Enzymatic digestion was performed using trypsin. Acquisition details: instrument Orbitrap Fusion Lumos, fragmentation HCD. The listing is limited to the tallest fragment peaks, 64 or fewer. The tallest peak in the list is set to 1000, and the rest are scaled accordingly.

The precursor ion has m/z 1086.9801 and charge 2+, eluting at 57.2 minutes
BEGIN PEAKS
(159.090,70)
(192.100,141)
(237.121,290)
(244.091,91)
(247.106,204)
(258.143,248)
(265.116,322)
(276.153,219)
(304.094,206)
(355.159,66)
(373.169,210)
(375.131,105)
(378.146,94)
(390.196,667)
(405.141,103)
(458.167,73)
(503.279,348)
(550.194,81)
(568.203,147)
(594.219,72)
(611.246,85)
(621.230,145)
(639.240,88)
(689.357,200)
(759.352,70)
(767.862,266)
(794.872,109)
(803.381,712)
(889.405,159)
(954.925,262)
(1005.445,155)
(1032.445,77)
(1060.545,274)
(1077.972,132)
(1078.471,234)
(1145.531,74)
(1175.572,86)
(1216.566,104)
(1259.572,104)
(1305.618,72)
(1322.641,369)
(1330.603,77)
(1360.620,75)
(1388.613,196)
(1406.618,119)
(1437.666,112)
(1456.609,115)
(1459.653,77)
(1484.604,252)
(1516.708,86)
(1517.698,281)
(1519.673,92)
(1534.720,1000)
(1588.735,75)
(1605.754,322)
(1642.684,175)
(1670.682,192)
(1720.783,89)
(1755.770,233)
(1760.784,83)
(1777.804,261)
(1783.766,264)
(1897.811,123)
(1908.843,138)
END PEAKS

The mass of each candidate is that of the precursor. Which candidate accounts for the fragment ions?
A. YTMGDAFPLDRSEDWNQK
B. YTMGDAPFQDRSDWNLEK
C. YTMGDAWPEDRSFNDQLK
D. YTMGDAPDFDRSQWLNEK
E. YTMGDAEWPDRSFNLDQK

Candidate D. Matched b and y ion counts: 13 for A, 20 for B, 15 for C, 25 for D and 17 for E.

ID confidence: 0.99
Peak labels: 159.090 -> W immonium | 237.121 -> a2 | 244.091 -> NE internal | 247.106 -> b2-H2O | 258.143 -> y2-H2O | 265.116 -> b2 | 276.153 -> y2 | 304.094 -> MGD internal | 373.169 -> y3-NH3 | 375.131 -> MGDA internal | 378.146 -> b3-H2O | 390.196 -> y3 | 405.141 -> TMGD internal | 503.279 -> y4 | 550.194 -> b5-H2O | 568.203 -> b5 | 611.246 -> a6 | 621.230 -> b6-H2O | 639.240 -> b6 | 689.357 -> y5 | 759.352 -> y12-NH3++ | 767.862 -> y12++ | 794.872 -> y13-NH3++ | 803.381 -> y13++ | 889.405 -> y15++ | 954.925 -> y16++ | 1005.445 -> y17++ | 1060.545 -> y8 | 1077.972 -> parent-H2O++ | 1078.471 -> parent-NH3++ | 1175.572 -> y9 | 1305.618 -> y10-NH3 | 1322.641 -> y10 | 1437.666 -> y11 | 1456.609 -> a13 | 1484.604 -> b13 | 1516.708 -> y12-H2O | 1517.698 -> y12-NH3 | 1534.720 -> y12 | 1588.735 -> y13-NH3 | 1605.754 -> y13 | 1642.684 -> a14 | 1670.682 -> b14 | 1720.783 -> y14 | 1755.770 -> a15 | 1760.784 -> y15-NH3 | 1777.804 -> y15 | 1783.766 -> b15 | 1897.811 -> b16 | 1908.843 -> y16